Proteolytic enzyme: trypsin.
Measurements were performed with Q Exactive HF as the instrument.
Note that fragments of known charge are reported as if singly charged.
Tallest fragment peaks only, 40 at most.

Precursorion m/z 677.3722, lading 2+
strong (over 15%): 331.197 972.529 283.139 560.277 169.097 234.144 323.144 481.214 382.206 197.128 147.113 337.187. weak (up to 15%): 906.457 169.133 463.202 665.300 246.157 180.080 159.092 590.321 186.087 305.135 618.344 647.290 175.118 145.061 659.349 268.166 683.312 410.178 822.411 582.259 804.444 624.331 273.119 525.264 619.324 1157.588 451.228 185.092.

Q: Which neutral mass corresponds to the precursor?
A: Subtract 1.00728 from the m/z and multiply the result by 2: 1352.730 Da.

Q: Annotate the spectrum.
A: {"y1 +K": 147.11, "y2 +S": 234.14, "y3 +P": 331.20, "y6 +STV": 618.34, "y8 +SV": 804.44, "y10 +PA": 972.53, "b2 +VP": 197.13, "b3 +A": 268.17, "b4 +N": 382.21, "b7-H2O": 619.32, "a2": 169.13, "internal-PA": 169.10, "internal-PS": 185.09, "internal-AN": 186.09, "internal-PAN": 283.14, "internal-PANPA": 451.23}

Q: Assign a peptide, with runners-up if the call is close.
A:
1. VPANPASVSTVPSK (99%)

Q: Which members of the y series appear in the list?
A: y1, y2, y3, y6, y8 and y10.

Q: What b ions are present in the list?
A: b2, b3 and b4.

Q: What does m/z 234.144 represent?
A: mz=234.144; ion=y2; description=the last 2 residues (SK), charge 1+